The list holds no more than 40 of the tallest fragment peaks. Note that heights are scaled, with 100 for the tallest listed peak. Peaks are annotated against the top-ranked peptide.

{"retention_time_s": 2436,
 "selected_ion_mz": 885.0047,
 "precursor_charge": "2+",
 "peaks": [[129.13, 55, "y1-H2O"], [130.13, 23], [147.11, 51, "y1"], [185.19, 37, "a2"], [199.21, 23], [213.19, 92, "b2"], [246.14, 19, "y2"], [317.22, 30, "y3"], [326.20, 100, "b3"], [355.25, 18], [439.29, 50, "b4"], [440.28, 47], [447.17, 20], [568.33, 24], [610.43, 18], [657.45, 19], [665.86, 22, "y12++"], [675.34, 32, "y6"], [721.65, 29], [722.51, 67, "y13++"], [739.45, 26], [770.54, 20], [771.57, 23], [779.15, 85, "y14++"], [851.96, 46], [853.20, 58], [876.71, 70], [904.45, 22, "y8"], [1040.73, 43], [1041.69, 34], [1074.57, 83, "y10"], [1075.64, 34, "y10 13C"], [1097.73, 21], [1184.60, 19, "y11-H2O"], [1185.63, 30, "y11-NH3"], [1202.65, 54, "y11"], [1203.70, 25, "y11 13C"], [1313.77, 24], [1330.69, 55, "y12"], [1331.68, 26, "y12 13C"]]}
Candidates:
- VLLLQQGLNDRSDAVK (prob. 90%)
Molecular formula: C76H133N23O25
Monoisotopic mass: 1767.9843 Da
Precursor mass error: +6.0 ppm
Matched intensity: 63%
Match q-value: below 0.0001
Protein: Non-SMC condensin I complex, subunit G (Ncapg, E9PWG6)
Residues: 247-262
Protein's organism: Mus musculus
Measured neutral mass: 1767.995 Da
Order not shown by the fragments: V1-L2, G7-L8, N9-D10, R11-D13

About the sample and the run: The material is from Mus musculus. Sample conditions: strain: TX1072 female embryonic stem cell line or derived clone; material: embryonic stem cell nuclear extract; extract: anti-FLAG immunoprecipitation, on-bead digest. Digestion: trypsin. Recorded with HCD fragmentation (instrument: Orbitrap Fusion). Low-resolution MS/MS; allow 0.5 m/z on fragment masses.